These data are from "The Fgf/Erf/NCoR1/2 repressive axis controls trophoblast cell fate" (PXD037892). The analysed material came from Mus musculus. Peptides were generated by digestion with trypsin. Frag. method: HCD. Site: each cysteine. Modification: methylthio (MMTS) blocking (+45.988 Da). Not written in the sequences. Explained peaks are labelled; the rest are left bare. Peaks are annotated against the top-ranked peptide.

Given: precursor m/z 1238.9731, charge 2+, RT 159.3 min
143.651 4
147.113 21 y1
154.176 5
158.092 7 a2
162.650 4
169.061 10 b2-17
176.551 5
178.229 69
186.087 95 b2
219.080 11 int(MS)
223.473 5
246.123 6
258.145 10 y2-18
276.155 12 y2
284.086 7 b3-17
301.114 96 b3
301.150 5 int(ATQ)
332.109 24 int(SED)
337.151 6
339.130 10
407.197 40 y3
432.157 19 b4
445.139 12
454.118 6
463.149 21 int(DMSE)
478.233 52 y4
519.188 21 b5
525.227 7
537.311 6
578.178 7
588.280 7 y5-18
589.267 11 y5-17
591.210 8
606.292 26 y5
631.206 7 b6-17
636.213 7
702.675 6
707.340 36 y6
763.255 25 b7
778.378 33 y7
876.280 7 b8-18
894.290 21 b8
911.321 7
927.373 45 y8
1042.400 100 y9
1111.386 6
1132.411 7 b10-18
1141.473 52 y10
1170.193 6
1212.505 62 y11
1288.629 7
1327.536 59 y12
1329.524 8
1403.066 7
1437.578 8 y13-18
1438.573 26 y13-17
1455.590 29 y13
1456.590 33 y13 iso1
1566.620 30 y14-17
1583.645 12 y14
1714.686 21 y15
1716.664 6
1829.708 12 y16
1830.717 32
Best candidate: NADMSEDMQQDAVDCATQAMEK
Conf.: firm, 99%
Alternative assignments: none close
Formula: C94H153N27O41S5
Error: -0.2 ppm
Share of listed intensity explained: 82%
Protein's organism: Mus musculus
Order not fixed by the main ion series: N1-A2